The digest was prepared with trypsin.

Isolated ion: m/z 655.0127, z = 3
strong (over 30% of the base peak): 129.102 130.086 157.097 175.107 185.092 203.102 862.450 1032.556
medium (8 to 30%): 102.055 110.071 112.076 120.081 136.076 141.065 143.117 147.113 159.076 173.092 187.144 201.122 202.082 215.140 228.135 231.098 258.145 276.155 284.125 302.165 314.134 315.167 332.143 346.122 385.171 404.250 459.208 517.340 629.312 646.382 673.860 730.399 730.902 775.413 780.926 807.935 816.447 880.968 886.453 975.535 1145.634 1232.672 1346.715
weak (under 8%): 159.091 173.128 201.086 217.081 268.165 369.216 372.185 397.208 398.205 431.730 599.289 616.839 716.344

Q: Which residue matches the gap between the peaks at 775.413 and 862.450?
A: A residue mass of 87.032, that of serine (S), matches the observed gap of 87.037.

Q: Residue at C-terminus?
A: K = lysine.

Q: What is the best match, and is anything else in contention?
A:
* TTEATLNSLGISEELKEK | 99%

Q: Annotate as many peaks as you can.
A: 102.055 (imm. E) | 129.102 (y1-H2O) | 130.086 (y1-NH3) | 147.113 (y1) | 173.092 (internal AT) | 173.128 (internal SL-CO) | 175.107 (a2) | 185.092 (b2-H2O) | 187.144 (internal TL-CO) | 201.086 (internal EA) | 201.122 (internal SL) | 202.082 (internal NS) | 203.102 (b2) | 215.140 (internal TL) | 217.081 (internal SE) | 228.135 (internal LN) | 231.098 (internal TE) | 258.145 (y2-H2O) | 276.155 (y2) | 314.134 (b3-H2O) | 315.167 (internal LNS) | 332.143 (b3) | 346.122 (internal SEE) | 372.185 (internal NSLG) | 385.171 (b4-H2O) | 404.250 (y3) | 431.730 (y7^2+) | 459.208 (internal ISEE) | 616.839 (y11^2+) | 646.382 (y5) | 673.860 (y12^2+) | 730.399 (y13^2+) | 730.902 (y13^2+ isotope) | 775.413 (y6) | 780.926 (y14^2+) | 807.935 (y15-NH3^2+) | 816.447 (y15^2+) | 862.450 (y7) | 880.968 (y16^2+) | 975.535 (y8) | 1032.556 (y9) | 1145.634 (y10) | 1232.672 (y11) | 1346.715 (y12)